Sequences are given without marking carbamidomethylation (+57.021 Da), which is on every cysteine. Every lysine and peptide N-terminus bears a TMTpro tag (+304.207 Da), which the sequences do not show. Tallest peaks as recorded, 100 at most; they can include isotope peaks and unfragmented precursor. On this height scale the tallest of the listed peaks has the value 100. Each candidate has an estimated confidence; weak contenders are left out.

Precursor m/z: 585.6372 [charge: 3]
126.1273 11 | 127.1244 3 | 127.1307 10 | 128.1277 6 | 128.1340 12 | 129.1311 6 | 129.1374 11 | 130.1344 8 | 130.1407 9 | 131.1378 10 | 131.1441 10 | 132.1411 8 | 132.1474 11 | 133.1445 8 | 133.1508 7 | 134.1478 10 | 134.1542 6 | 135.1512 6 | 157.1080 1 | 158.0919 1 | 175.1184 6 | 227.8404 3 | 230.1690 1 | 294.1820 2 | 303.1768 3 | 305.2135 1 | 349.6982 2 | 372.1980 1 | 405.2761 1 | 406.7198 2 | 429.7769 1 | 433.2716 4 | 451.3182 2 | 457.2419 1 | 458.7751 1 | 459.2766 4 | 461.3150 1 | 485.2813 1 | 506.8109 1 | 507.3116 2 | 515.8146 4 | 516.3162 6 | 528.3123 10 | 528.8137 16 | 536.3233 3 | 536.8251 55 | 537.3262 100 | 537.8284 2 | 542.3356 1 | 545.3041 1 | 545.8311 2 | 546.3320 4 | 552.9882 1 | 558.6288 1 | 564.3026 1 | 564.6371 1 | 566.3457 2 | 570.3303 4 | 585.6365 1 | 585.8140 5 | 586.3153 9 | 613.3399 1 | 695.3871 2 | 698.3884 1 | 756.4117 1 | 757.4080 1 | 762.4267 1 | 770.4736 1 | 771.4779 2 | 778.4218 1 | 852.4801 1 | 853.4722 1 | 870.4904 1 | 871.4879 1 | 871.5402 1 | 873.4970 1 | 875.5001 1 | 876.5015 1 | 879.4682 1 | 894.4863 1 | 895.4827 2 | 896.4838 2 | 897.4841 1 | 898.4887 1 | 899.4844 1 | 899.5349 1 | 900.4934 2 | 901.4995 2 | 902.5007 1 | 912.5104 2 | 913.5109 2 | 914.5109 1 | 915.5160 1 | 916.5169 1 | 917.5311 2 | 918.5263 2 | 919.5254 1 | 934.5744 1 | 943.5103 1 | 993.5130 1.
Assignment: QHQNTM(ox)EDK
P(correct): 0.90
Also possible: none
Mods: oxidation on M6
Formula: C60[13C]14H121N17[15N]4O25S
Monoisotopic mass: 1753.8914 Da
Explained intensity: 39%
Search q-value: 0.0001
Measured neutral mass: 1753.890 Da
Ion assignments: reporter ion 128.1340 | reporter ion 126.1273 | reporter ion 129.1374 | reporter ion 132.1474 | reporter ion 127.1307 | reporter ion 131.1378 | reporter ion 134.1478 | reporter ion 131.1441 | reporter ion 130.1407 | reporter ion 133.1445 | reporter ion 130.1344 | reporter ion 132.1411 | reporter ion 133.1508 | reporter ion 129.1311 | reporter ion 134.1542 | reporter ion 128.1277 | reporter ion 135.1512 | b1 433.2716 | b2 570.3303 | reporter ion 127.1244 | b3++ 349.6982 | y3 695.3871 | y2 566.3457 | b4++ 406.7198 | y1 451.3182 | whole tag 305.2135 | prec+++ 585.6365 | a2 542.3356 | y4-CH4SO 778.4218 | b5++ 457.2419 | a1 405.2761 | prec-CH4SO+++ 564.3026 | b3 698.3884 | y5-CH4SO 879.4682 | y6-CH4SO 993.5130 | prec-CH4SO+++ isotope 564.6371

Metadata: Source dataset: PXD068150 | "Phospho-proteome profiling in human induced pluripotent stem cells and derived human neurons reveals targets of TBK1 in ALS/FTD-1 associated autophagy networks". The sample material stems from Homo sapiens. The sample: method: TMTpro 18-plex, Orbitrap HCD MS2. The digesting enzyme was trypsin. Fragmentation technique: HCD.